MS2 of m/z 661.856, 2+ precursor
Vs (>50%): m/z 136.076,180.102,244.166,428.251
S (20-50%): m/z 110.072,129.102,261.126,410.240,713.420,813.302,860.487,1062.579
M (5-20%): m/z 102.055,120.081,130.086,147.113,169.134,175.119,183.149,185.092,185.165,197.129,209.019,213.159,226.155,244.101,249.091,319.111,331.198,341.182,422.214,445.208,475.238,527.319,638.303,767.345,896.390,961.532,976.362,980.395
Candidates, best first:
1. IM[Oxidation]TTFSVVPSPK (very strong)
Elemental formula: C60H99N13O18S | Bond coverage: 9 of 11
Peak assignments: [(244.166, "y(2)"), (428.251, "y(4)"), (129.102, "y(1)-H2O"), (261.126, "b(2)"), (1062.579, "y(10)"), (410.240, "y(4)-H2O"), (713.420, "y(7)"), (860.487, "y(8)"), (527.319, "y(5)"), (147.113, "y(1)"), (226.155, "y(2)-H2O"), (961.532, "y(9)"), (120.081, "immonium F"), (331.198, "y(3)"), (185.092, "int. PS"), (197.129, "b(2)-CH4SO"), (130.086, "y(1)-NH3"), (249.091, "int. M[Oxidation]T"), (445.208, "b(4)-H2O")]

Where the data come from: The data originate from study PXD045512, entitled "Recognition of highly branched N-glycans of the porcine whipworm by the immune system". In terms of species, the sample is from Trichuris suis. SDS-PAGE band excised, reduced, alkylated, in-gel trypsin digestion; nano-LC on Acclaim PepMap C18 (25 cm) with acetonitrile/formic acid gradient; Q Exactive HF Orbitrap, positive mode, top-10 HCD data-dependent acquisition. Enzyme used for proteolysis: trypsin.